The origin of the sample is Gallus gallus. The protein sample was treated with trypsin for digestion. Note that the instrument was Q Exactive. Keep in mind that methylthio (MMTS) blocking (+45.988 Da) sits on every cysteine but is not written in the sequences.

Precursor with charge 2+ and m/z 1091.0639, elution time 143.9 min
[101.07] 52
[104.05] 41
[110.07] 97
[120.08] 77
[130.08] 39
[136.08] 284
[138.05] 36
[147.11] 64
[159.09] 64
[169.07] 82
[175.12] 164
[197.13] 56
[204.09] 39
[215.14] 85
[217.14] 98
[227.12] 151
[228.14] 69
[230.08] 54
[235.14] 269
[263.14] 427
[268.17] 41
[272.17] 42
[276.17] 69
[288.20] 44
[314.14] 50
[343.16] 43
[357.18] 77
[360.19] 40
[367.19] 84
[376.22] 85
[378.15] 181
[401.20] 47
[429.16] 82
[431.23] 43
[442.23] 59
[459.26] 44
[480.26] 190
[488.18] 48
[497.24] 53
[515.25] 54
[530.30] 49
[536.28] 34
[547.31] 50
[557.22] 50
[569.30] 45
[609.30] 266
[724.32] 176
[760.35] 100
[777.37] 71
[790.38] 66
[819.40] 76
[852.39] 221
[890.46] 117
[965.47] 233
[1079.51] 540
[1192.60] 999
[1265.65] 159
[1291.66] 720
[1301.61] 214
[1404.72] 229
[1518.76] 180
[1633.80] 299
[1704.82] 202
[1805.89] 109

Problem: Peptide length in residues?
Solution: Number of residues: 19.

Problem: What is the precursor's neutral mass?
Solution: 2180.113 Da; that is (m/z − 1.00728) times 2.

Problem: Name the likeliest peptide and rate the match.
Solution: {"VYLTADNLVLNLQDEGFTR": 0.99}

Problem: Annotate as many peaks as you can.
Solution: 1192.60 [y10] | 1291.66 [y11] | 1079.51 [y9] | 263.14 [b2] | 1633.80 [y14] | 136.08 [immonium Y] | 235.14 [a2] | 609.30 [y5] | 965.47 [y8] | 1404.72 [y12] | 852.39 [y7] | 1704.82 [y15] | 480.26 [y4] | 724.32 [y6] | 175.12 [y1] | 890.46 [b8] | 1805.89 [y16] | 760.35 [b7-NH3] | 215.14 [internal-LT] | 376.22 [b3] | 357.18 [internal-LQD] | 120.08 [immonium F] | 777.37 [b7] | 276.17 [y2] | 442.23 [internal-DNLV] | 197.13 [internal-LT-H2O] | 230.08 [internal-DN] | 101.07 [immonium Q] | 530.30 [b5-H2O] | 401.20 [internal-LTAD] | 459.26 [b4-H2O] | 343.16 [internal-DNL]